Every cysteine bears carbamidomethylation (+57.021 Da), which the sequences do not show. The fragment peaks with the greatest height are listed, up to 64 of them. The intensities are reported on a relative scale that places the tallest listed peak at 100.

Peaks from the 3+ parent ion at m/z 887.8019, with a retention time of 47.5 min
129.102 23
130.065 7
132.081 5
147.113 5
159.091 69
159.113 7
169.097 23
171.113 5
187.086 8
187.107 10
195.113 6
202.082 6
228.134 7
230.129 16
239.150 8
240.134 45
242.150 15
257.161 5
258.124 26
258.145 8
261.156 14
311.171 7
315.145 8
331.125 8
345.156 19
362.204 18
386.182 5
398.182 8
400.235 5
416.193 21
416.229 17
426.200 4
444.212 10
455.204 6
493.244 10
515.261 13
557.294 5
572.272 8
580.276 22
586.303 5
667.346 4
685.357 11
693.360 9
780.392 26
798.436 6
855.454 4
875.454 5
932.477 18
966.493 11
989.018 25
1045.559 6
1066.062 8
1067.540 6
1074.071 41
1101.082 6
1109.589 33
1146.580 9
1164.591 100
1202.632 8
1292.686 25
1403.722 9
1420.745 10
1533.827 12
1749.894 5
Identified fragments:
* 147.113 = y1 +K
* 261.156 = y2 +N
* 362.204 = y3 +T
* 493.244 = y4 +M
* 580.276 = y5 +S
* 693.360 = y6 +L
* 780.392 = y7 +S
* 966.493 = y9 +SV
* 1067.540 = y10 +T
* 1164.591 = y11 +P
* 1292.686 = y12 +K
* 1420.745 = y13 +Q
* 1533.827 = y14 +L
* 1749.894 = y16 +SE
* 875.454 = y16(2+)
* 932.477 = y17(2+) +N
* 989.018 = y18(2+) +I
* 1045.559 = y19(2+) +I
* 1074.071 = y20(2+) +G
* 1109.589 = y21(2+) +A
* 1202.632 = y22(2+) +W
* 187.107 = b2 +VS
* 258.145 = b3 +A
* 515.261 = b5 +WA
* 129.102 = y1-H2O
* 1146.580 = y11-H2O
* 1403.722 = y13-NH3
* 1101.082 = y21-NH3(2+)
* 169.097 = b2-H2O
* 240.134 = b3-H2O
* 159.113 = a2
* 171.113 = int. GI
* 202.082 = int. NS
* 228.134 = int. IN
* 230.129 = int. AW-CO
* 242.150 = int. LQ
* 257.161 = int. QK
* 258.124 = int. AW
* 315.145 = int. WAG
* 331.125 = int. NSE
* 345.156 = int. SAW
* 386.182 = int. AWAG
* 416.193 = int. SAWA
* 159.091 = imm(W)
Candidates:
* VSAWAGIINSELQKPTSVSLSMTNK | 0.99
Modifications: none
Calculated monoisotopic mass: 2660.3844 Da
Error: -0.2 ppm
Share of listed intensity explained: 84%
Bond coverage: 21 of 24
Measured neutral mass: 2660.384 Da

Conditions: The sample derives from Prevotella intermedia ATCC 25611 = DSM 20706. Recorded for this sample: strain: ATCC 25611. Proteins were proteolysed with trypsin. The data come from Orbitrap Fusion Lumos.